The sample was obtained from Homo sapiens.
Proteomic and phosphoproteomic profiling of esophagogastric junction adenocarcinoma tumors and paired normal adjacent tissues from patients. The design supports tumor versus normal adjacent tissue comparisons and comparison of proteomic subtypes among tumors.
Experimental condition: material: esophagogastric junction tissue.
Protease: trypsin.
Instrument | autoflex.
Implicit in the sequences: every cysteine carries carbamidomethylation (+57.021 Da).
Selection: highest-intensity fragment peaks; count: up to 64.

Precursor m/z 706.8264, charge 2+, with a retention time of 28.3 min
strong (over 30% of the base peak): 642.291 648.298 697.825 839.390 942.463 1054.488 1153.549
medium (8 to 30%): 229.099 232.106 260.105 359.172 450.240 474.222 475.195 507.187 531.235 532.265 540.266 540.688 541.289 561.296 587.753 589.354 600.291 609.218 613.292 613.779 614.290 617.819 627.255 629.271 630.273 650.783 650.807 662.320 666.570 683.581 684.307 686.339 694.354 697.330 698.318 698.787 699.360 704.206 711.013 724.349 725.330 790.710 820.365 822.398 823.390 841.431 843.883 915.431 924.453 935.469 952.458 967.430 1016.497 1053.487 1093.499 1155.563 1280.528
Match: VCVSQDYELGSR - confident
Modifications: only the fixed ones
Chemical formula: C58H93N17O22S
Monoisotopic mass: 1411.6402 Da
Precursor mass error: -1.4 ppm
Bond coverage: 6 of 11
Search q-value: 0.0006
Precursor neutral mass: 1411.638 Da
Fragment annotation: 561.296 y5, 724.349 y6, 839.390 y7, 967.430 y8, 1054.488 y9, 1153.549 y10, 260.105 b2, 359.172 b3, 648.298 y11-H2O++, 232.106 a2, 697.825 prec-H2O++, 698.318 prec-NH3++, 475.195 int CVSQ